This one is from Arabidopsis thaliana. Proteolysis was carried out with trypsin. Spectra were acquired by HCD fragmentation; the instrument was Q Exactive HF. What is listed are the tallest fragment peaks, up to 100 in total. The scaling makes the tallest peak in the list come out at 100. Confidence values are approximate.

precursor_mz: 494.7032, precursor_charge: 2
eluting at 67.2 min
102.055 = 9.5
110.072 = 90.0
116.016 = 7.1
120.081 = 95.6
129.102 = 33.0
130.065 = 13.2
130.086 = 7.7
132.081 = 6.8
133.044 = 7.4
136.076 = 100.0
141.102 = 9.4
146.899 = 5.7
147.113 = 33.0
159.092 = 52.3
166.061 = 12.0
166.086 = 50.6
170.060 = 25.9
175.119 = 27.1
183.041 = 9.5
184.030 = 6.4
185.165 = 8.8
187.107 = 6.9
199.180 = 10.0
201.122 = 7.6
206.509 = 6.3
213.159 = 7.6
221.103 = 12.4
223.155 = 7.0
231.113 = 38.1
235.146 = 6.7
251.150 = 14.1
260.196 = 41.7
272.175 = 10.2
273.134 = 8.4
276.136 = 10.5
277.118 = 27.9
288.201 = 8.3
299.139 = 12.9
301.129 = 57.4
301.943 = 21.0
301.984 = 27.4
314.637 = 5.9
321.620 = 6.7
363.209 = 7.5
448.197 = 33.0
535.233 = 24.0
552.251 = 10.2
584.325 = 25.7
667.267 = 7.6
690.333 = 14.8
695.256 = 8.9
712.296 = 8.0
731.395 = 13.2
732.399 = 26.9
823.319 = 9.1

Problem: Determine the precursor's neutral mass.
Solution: Using (m/z − 1.00728) × 2, the mass is 987.392 Da.

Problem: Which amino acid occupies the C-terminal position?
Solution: Phenylalanine, i.e. F.

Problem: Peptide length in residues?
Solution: 7 residues in total.

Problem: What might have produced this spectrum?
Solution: YHFSC(+57.02)QF 95%

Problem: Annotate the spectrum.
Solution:
- 166.086: y1
- 301.129: b2
- 448.197: b3
- 535.233: b4
- 695.256: b5
- 823.319: b6
- 276.136: y2-H2O
- 277.118: y2-NH3
- 273.134: a2
- 667.267: a5
- 110.072: imm(H)
- 120.081: imm(F)
- 133.044: imm(C(cam))
- 136.076: imm(Y)

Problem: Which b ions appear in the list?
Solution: b2, b3, b4, b5 and b6.

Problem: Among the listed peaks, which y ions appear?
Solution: y1.

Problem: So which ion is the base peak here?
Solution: m/z 136.076 is assigned as imm(Y), that is, the immonium ion of tyrosine.

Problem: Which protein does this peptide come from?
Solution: Sucrose synthase 4 (SUS4, Q9LXL5), residues 459 to 465; number of other genes with the same peptide: 15.